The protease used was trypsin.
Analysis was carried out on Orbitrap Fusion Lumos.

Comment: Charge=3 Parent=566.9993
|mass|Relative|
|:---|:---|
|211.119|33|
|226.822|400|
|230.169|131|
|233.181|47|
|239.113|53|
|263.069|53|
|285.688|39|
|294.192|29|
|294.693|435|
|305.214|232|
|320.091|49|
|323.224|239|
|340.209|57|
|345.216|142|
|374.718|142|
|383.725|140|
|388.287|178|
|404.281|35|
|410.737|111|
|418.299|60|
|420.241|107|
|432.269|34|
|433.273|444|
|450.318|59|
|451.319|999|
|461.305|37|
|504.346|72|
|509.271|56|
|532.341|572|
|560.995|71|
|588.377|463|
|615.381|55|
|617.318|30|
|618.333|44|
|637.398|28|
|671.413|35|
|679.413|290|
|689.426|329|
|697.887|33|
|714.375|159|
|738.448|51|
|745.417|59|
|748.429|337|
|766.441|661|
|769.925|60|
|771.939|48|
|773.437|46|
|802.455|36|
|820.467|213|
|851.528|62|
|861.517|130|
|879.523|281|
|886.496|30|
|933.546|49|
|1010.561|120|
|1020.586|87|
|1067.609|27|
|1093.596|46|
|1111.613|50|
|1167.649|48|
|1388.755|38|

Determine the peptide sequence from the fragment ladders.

With a charge of 3+, the precursor at m/z 566.9993 amounts to 1697.976 Da as a neutral molecule.

Starting from water plus a proton (19.018), the y series reads from the C-terminus:
y1 451.319: +432.301 = K(+304.21)
y2 588.377: +137.058 = H
y3 689.426: +101.049 = T
y4 820.467: +131.041 = M
y5 933.546: +113.079 = L/I
y6 1020.586: +87.040 = S
y7 1167.649: +147.063 = F
Mass difference, last y ion to MH+: 531.33 = a gap consistent with A + R, or L/I + N, or Q + V, after taking off the terminal +304.21

In the b series, reading runs from the N-terminus and begins at a proton (1.007):
b1 433.273: +432.266 = Q with the terminal +304.21
b2 532.341: +99.068 = V
b3 679.413: +147.072 = F
b4 766.441: +87.028 = S
b5 879.523: +113.082 = L/I
b6 1010.561: +131.038 = M
b7 1111.613: +101.052 = T
Remaining mass between the last b ion and MH+ - H2O: 569.36 = a gap consistent with H + K(+304.21)

The matching peptide is (+304.21)-QVFSIMTHK(+304.21); 1697.978 Da is its calculated mass. The masses do not tell L from I, so that choice is not read from the ladders.

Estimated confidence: 99%
Marked peaks:
| m/z | ion |
|---|---|
| 211.12 | internal TH-CO |
| 239.11 | internal TH |
| 294.69 | y_2++ |
| 305.21 | intact tag |
| 345.22 | y_3++ |
| 410.74 | y_4++ |
| 433.27 | b_1 |
| 451.32 | y_1 |
| 504.35 | a_2 |
| 532.34 | b_2 |
| 561.00 | prec-H2O+++ |
| 588.38 | y_2 |
| 671.41 | y_3-H2O |
| 679.41 | b_3 |
| 689.43 | y_3 |
| 738.45 | a_4 |
| 748.43 | b_4-H2O |
| 766.44 | b_4 |
| 802.46 | y_4-H2O |
| 820.47 | y_4 |
| 851.53 | a_5 |
| 861.52 | b_5-H2O |
| 879.52 | b_5 |
| 933.55 | y_5 |
| 1010.56 | b_6 |
| 1020.59 | y_6 |
| 1093.60 | b_7-H2O |
| 1111.61 | b_7 |
| 1167.65 | y_7 |